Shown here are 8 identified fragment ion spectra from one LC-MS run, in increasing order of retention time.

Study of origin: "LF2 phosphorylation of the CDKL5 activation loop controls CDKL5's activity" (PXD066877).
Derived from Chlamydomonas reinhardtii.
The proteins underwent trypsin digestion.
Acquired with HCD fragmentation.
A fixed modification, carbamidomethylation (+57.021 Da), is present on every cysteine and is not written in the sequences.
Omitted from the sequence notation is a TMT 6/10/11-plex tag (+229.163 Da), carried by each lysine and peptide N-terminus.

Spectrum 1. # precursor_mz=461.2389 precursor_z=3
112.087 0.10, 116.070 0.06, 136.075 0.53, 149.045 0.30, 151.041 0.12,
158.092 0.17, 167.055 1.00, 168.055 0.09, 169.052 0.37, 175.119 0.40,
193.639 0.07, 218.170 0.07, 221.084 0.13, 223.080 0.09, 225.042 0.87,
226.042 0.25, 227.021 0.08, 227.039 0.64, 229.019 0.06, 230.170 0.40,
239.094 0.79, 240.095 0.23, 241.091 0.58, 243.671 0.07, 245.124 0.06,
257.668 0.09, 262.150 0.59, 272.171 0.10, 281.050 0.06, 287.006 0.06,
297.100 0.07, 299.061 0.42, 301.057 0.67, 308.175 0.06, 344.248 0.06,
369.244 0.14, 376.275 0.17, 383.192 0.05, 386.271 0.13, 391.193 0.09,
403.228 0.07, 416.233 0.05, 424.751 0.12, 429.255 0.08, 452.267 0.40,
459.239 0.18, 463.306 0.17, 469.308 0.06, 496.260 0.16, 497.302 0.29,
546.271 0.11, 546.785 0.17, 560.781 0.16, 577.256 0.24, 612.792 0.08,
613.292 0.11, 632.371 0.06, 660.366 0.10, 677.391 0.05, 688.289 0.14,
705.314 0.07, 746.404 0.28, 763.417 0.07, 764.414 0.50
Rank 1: RQYQDAESR
Match probability: 0.99
Intensity explained: 28%
Bonds covered: 7 of 8
Protein: Uncharacterized protein (CHLRE_12g531800v5, A8IVW2)
Location: 443-451
Organism: Chlamydomonas reinhardtii
Precursor neutral mass: 1380.695 Da
Explained peaks:
112.087 immonium R-NH3
136.075 immonium Y
158.092 y1-NH3+
175.119 y1+
193.639 b1++
230.170 tag ion
245.124 y2-NH3+
257.668 b2++
262.150 y2+
386.271 b1+
391.193 y3+
403.228 b4++
496.260 b6++
497.302 b2-NH3+
560.781 b7++
577.256 y5+
660.366 b3-NH3+
677.391 b3+
688.289 y6-NH3+
705.314 y6+

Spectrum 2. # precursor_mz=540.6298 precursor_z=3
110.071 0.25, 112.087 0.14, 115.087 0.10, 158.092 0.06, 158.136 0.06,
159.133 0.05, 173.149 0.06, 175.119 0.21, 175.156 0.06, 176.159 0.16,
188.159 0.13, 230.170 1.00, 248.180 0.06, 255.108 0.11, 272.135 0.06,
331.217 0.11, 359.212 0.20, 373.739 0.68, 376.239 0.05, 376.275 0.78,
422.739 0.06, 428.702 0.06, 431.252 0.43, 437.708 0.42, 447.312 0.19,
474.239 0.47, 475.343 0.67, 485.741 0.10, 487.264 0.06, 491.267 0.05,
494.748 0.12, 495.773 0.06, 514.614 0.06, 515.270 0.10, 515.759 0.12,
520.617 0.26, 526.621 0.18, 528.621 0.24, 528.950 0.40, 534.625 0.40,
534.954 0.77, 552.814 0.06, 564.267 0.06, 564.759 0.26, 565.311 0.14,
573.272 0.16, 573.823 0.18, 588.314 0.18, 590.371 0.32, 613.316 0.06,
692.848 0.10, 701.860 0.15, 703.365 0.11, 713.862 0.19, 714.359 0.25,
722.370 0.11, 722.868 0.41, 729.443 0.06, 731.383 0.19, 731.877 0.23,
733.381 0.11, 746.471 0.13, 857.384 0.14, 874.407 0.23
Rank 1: EDREDRDVK
Match probability: 0.99
Intensity explained: 61%
Bonds covered: 8 of 8
Protein: Gbp1p (GBP1, Q39568)
Location: 85-93
Organism: Chlamydomonas reinhardtii
Precursor neutral mass: 1618.868 Da
Explained peaks:
112.087 immonium R-NH3
230.170 tag ion
272.135 int. DR
331.217 a1+
359.212 b1+
373.739 y4++
376.275 y1+
422.739 y5-NH3++
428.702 b5-H2O++
431.252 y5++
437.708 b5++
474.239 b2+
475.343 y2+
487.264 y6-NH3++
495.773 y6++
515.759 b6++
534.625 p-H2O+++
534.954 p-NH3+++
564.267 b7-H2O++
564.759 b7-NH3++
565.311 y7-NH3++
573.272 b7++
573.823 y7++
590.371 y3+
613.316 b3-NH3+
729.443 y4-NH3+
746.471 y4+
857.384 b5-NH3+
874.407 b5+

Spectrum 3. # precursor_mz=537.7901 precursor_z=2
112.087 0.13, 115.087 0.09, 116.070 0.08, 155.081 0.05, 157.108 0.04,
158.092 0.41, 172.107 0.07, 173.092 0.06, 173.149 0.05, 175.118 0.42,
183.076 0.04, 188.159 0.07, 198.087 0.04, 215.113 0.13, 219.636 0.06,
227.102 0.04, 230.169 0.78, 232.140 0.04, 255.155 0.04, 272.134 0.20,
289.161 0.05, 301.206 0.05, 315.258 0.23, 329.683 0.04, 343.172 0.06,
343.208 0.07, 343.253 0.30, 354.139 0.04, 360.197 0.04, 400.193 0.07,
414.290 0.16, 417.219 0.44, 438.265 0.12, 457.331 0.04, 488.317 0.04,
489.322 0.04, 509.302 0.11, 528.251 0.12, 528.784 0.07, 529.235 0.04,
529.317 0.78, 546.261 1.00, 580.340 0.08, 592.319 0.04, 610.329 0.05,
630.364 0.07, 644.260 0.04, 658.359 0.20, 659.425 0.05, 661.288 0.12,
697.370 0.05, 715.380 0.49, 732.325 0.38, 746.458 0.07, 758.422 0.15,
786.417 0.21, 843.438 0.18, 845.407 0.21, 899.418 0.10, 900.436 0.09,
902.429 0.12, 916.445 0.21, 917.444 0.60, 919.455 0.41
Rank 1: LADEGAGGR
Match probability: 0.99
Intensity explained: 70%
Bonds covered: 8 of 8
Protein: Uncharacterized protein (CHLRE_12g555950v5, A0A2K3D5V4)
Location: 2884-2892
Organism: Chlamydomonas reinhardtii
Precursor neutral mass: 1073.566 Da
Explained peaks:
112.087 immonium R-NH3
157.108 y1-H2O+
158.092 y1-NH3+
175.118 y1+
215.113 y2-NH3+
230.169 tag ion
232.140 y2+
272.134 y3-NH3+
289.161 y3+
315.258 a1+
343.172 y4-NH3+
343.253 b1+
360.197 y4+
400.193 y5-NH3+
414.290 b2+
417.219 y5+
528.251 y6-H2O+
528.784 p-H2O++
529.235 y6-NH3+
529.317 b3+
546.261 y6+
630.364 a4+
644.260 y7-NH3+
658.359 b4+
661.288 y7+
697.370 b5-H2O+
715.380 b5+
732.325 y8+
758.422 a6+
786.417 b6+
843.438 b7+

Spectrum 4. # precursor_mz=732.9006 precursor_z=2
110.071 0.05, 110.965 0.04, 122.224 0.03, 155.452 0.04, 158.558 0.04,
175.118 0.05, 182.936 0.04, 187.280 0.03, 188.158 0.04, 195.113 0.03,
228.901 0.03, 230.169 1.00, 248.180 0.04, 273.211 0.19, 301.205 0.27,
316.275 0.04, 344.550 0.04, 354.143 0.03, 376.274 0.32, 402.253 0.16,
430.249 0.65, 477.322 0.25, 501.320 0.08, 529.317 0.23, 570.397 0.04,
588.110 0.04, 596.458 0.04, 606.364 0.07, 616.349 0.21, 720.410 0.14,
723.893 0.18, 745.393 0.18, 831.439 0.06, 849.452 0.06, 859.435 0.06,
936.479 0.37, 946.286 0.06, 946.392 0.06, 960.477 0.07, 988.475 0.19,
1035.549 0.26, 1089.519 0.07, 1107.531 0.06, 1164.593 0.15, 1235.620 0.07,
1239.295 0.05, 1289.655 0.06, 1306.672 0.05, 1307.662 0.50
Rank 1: AEVSENETK
Match probability: 0.99
Intensity explained: 77%
Bonds covered: 8 of 8
Protein: Intraflagellar transport protein 81 (IFT81, Q68RJ5)
Location: 556-564
Organism: Chlamydomonas reinhardtii
Precursor neutral mass: 1463.787 Da
Explained peaks:
230.169 tag ion
273.211 a1+
301.205 b1+
376.274 y1+
402.253 a2+
430.249 b2+
477.322 y2+
501.320 a3+
529.317 b3+
606.364 y3+
616.349 b4+
720.410 y4+
723.893 p-H2O++
745.393 b5+
831.439 y5-H2O+
849.452 y5+
859.435 b6+
936.479 y6+
960.477 a7+
988.475 b7+
1035.549 y7+
1089.519 b8+
1164.593 y8+

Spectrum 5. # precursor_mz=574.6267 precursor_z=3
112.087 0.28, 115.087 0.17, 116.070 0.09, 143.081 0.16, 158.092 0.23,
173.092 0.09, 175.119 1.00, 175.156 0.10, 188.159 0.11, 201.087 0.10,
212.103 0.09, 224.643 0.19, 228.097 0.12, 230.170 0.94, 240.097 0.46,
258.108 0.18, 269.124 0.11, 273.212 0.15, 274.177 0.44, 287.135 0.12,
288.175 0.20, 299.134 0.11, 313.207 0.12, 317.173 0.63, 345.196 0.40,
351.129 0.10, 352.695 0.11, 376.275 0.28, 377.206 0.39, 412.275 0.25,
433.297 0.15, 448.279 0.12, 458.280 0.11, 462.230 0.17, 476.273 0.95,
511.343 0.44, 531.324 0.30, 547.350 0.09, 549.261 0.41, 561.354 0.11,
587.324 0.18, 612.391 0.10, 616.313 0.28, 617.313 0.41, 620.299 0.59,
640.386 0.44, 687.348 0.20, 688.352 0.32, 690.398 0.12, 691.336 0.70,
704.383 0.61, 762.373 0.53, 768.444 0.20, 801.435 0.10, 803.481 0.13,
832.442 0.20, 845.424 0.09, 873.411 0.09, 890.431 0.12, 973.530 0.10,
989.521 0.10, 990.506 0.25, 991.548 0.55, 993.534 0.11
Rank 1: M[Oxidation]VVEQQAAASSAER
Match probability: 0.99
Intensity explained: 52%
Bonds covered: 10 of 13
Protein: Central pair complex 1 (CPC1, Q6J4H1)
Location: 354-367
Organism: Chlamydomonas reinhardtii
Precursor neutral mass: 1720.858 Da
Explained peaks:
112.087 immonium R-NH3
158.092 y1-NH3+
175.119 y1+
230.170 tag ion
287.135 y2-NH3+
377.206 b1+
412.275 b2-CH4SO+
448.279 a2+
462.230 y4+
476.273 b2+
511.343 b3-CH4SO+
547.350 a3+
549.261 y5+
620.299 y6+
640.386 b4-CH4SO+
691.336 y7+
704.383 b4+
762.373 y8+
768.444 b5-CH4SO+
832.442 b5+
873.411 y9-NH3+
890.431 y9+

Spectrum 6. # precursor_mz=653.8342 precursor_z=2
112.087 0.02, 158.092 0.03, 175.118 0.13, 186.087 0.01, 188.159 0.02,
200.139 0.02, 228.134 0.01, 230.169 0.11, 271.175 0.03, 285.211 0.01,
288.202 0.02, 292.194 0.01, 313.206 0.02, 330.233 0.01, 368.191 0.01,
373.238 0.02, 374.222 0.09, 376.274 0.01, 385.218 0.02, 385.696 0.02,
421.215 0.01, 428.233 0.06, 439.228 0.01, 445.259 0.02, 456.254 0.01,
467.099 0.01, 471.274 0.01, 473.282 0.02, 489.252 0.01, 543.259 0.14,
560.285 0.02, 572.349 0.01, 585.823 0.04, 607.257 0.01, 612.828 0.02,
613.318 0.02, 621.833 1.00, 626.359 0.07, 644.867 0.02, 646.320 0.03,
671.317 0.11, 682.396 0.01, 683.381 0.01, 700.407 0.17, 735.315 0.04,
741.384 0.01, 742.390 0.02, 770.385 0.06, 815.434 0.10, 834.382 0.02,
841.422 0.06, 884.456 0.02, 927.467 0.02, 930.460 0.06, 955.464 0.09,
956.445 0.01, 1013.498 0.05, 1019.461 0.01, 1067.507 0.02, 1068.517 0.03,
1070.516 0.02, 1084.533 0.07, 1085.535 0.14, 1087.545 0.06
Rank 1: M[Oxidation]DDQVANIR
Match probability: 0.99
Intensity explained: 69%
Bonds covered: 7 of 8
Protein: Guanylate kinase 1 (CHLRE_08g377350v5, A0A2K3DHS7)
Location: 750-758
Organism: Chlamydomonas reinhardtii
Precursor neutral mass: 1305.654 Da
Explained peaks:
112.087 immonium R-NH3
158.092 y1-NH3+
175.118 y1+
230.169 tag ion
271.175 y2-NH3+
288.202 y2+
385.218 y3-NH3+
428.233 b2-CH4SO+
456.254 y4-NH3+
473.282 y4+
543.259 b3-CH4SO+
572.349 y5+
607.257 b3+
621.833 p-CH4SO++
671.317 b4-CH4SO+
683.381 y6-NH3+
700.407 y6+
735.315 b4+
770.385 b5-CH4SO+
815.434 y7+
834.382 b5+
841.422 b6-CH4SO+
930.460 y8+
955.464 b7-CH4SO+
1019.461 b7+

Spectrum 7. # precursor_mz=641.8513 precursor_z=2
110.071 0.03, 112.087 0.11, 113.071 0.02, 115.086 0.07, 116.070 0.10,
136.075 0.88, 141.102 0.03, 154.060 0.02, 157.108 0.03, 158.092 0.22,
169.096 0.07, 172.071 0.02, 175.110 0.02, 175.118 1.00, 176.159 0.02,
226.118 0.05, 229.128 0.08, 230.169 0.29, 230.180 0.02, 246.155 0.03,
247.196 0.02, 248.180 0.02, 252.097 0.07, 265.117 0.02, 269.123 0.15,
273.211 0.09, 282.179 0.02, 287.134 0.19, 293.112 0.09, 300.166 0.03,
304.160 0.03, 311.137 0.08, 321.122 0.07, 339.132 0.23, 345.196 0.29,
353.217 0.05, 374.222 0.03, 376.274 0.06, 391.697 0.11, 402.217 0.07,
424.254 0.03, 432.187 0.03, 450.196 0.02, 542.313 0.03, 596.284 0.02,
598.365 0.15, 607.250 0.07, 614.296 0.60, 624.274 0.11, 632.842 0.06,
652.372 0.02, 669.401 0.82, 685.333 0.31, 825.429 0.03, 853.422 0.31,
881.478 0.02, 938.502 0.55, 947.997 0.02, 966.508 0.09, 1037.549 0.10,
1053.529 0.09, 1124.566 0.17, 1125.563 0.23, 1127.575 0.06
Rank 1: DGPDAPALAAR
Match probability: 0.99
Intensity explained: 62%
Bonds covered: 8 of 10
Protein: Uncharacterized protein (CHLRE_03g185300v5, A8IRI7)
Location: 152-162
Organism: Chlamydomonas reinhardtii
Precursor neutral mass: 1281.688 Da
Explained peaks:
112.087 immonium R-NH3
141.102 int. AP-CO
157.108 y1-H2O+
158.092 y1-NH3+
169.096 int. AP
175.118 y1+
229.128 y2-NH3+
230.169 tag ion
246.155 y2+
282.179 int. PAL
300.166 y3-NH3+
345.196 b1+
353.217 int. APAL
374.222 a2+
402.217 b2+
424.254 int. PALAA
596.284 b4-H2O+
598.365 y6+
614.296 b4+
632.842 p-H2O++
652.372 y7-NH3+
669.401 y7+
685.333 b5+
825.429 a7+
853.422 b7+
881.478 y9+
938.502 y10+
966.508 b8+
1037.549 b9+

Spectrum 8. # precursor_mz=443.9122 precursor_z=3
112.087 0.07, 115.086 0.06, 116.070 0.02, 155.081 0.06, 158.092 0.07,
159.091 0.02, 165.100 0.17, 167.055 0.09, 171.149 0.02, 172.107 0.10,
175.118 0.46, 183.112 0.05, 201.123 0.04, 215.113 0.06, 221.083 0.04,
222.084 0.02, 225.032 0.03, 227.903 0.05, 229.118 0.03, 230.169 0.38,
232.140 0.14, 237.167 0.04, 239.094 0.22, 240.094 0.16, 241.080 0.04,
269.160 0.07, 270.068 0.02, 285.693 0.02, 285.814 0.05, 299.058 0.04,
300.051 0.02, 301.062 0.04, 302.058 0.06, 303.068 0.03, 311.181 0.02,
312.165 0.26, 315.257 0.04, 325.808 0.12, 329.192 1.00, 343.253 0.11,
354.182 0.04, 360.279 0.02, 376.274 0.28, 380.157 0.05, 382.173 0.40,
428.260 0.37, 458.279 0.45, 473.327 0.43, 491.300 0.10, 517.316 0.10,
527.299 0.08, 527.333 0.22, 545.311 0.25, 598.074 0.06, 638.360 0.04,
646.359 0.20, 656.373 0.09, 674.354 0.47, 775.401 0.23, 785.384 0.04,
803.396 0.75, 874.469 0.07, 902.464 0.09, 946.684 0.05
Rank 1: LDSEEVVPGR
Match probability: 0.99
Intensity explained: 69%
Bonds covered: 9 of 9
Precursor neutral mass: 1328.715 Da
Explained peaks:
112.087 immonium R-NH3
155.081 int. PG
158.092 y1-NH3+
165.100 y3++
175.118 y1+
201.123 int. EV-CO
215.113 y2-NH3+
229.118 int. EV
230.169 tag ion
232.140 y2+
311.181 y3-H2O+
312.165 y3-NH3+
315.257 a1+
329.192 y3+
343.253 b1+
428.260 y4+
458.279 b2+
517.316 a3+
527.299 b3-H2O+
527.333 y5+
545.311 b3+
638.360 y6-H2O+
646.359 a4+
656.373 y6+
674.354 b4+
775.401 a5+
785.384 b5-H2O+
803.396 b5+
874.469 a6+
902.464 b6+